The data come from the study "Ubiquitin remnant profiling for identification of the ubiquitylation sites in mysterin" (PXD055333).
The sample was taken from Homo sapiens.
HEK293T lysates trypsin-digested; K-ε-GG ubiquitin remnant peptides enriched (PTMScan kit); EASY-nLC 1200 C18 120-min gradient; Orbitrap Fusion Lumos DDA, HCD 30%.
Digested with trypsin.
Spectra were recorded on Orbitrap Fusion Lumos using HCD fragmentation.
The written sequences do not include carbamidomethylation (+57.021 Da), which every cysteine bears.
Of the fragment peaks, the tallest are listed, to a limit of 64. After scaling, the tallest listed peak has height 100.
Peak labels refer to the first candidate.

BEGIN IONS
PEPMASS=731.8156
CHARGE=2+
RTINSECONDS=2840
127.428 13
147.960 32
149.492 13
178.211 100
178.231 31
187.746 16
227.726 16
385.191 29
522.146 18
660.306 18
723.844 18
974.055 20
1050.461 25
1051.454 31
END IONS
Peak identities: 1050.461 (y8)
Candidates, best first:
* [Gln->pyro-Glu]-QMGIDDSSK[GG]DNR	60%
Measured neutral mass: 1461.617 Da